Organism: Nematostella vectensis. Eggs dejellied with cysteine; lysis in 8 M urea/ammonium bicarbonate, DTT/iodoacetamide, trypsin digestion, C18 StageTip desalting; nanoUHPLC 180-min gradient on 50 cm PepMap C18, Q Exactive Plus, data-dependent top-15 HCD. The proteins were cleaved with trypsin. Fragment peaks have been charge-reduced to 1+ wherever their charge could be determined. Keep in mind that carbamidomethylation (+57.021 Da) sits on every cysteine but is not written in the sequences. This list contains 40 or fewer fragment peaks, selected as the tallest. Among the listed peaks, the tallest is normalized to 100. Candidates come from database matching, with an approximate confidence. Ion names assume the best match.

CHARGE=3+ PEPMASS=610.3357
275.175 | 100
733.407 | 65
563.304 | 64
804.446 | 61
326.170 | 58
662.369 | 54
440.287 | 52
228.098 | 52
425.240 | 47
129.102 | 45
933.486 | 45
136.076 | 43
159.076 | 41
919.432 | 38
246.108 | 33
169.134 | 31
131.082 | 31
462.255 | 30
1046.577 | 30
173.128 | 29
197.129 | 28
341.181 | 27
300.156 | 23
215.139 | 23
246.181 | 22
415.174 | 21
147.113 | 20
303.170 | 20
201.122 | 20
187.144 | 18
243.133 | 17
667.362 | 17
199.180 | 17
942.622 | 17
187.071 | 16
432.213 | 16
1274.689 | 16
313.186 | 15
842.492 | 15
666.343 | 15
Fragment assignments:
y1-H2O	129.102
a2	131.082
y1	147.113
b2	159.076
int. PV-CO	169.134
int. SI-CO	173.128
int. PV	197.129
int. SI	201.122
int. LE-CO	215.139
b3-H2O	228.098
int. LE	243.133
b3	246.108
y2	246.181
int. PVE	326.170
b4-H2O	341.181
int. PVEV	425.240
y4	462.255
y5	563.304
y6	662.369
b7-H2O	666.343
int. PVEVLE	667.362
y7	733.407
y8	804.446
y9	933.486
y10	1046.577
y12	1274.689
Candidate peptides: {"SASIPVEVLEAAVTSEVK": "99%"}
Modified residues: none | Intensity explained: 69% | Bonds covered: 12 of 17 | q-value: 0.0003 | Protein: Leucine-rich repeat-containing protein 40 (NEMVEDRAFT_v1g159727, A7RKB1) | Residues: 411-428 | Observed mass: 1827.985 Da | Order taken from the database: S1-A2, I4-V6, E7-V8, S15-E16